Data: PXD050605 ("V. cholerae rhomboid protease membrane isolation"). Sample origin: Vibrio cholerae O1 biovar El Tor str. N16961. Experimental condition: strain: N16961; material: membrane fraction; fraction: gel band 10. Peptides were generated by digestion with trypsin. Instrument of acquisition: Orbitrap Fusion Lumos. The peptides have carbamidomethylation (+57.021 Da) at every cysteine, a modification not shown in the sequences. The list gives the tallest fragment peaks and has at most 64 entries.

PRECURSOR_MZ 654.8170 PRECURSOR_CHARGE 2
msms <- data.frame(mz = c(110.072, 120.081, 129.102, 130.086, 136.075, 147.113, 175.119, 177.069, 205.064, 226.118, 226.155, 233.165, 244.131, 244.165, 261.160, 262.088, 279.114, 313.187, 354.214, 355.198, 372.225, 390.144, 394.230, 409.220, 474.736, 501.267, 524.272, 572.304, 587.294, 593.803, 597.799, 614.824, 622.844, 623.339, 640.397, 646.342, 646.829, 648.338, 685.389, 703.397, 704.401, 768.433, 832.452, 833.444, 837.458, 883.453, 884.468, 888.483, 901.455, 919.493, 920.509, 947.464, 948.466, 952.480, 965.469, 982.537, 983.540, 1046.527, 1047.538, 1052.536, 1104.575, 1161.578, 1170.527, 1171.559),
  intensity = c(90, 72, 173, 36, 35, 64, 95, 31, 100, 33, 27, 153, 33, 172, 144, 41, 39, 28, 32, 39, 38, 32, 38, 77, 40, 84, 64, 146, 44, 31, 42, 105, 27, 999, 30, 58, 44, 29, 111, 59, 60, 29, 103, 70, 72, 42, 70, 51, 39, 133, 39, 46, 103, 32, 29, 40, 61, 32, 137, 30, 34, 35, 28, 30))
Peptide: M[Oxidation]GGQSFIAEQPK (very strong)
Modifications: oxidation on M1 | Molecular formula: C56H89N15O19S | Precursor error: +1.1 ppm | Cleavages seen: 11 of 11 | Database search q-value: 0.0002 | Protein match: Flagellin A (flaA, P0C6C3) | Residues: 171-182 | Organism: Vibrio cholerae | Neutral mass: 1307.619 Da | Order not fixed by the main ion series: none
Interpreted peaks: 147.113 (y1) | 244.165 (y2) | 372.225 (y3) | 501.267 (y4) | 572.304 (y5) | 685.389 (y6) | 832.452 (y7) | 919.493 (y8) | 1047.538 (y9) | 524.272 (y9²⁺) | 1104.575 (y10) | 1161.578 (y11) | 205.064 (b2) | 262.088 (b3) | 390.144 (b4) | 129.102 (y1-H2O) | 130.086 (y1-NH3) | 226.155 (y2-H2O) | 354.214 (y3-H2O) | 355.198 (y3-NH3) | 177.069 (a2) | 120.081 (imm(F))